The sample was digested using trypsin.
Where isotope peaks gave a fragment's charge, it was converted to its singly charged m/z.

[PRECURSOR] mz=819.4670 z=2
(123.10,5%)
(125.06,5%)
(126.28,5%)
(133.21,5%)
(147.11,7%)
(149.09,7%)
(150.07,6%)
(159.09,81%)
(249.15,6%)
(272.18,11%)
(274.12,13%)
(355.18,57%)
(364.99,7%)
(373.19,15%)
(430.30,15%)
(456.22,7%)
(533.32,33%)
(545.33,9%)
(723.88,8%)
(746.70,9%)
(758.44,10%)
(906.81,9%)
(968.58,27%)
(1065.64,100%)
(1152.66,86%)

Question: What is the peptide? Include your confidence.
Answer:
1. VSWISPPLAAAN[Deamidated]GLIK	very high

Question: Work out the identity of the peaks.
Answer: y1 (147.11), y4 (430.30), y5 (545.33), y8 (758.44), y10 (968.58), y11 (1065.64), y11²⁺ (533.32), y12 (1152.66), b3 (373.19), b3-H2O (355.18), int SW (274.12), W immonium (159.09)

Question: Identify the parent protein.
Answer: Down syndrome cell adhesion molecule-like protein Dscam2 isoform X2 (LOC113497647, A0A7E5VXJ2, Trichoplusia ni), residues 1134 to 1149.

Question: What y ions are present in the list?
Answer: y1, y4, y5, y8, y10, y11 and y12.

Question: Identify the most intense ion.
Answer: The annotation at m/z 1065.64 is y11, which stands for the last 11 residues (PPLAAANGLIK), charge 1+.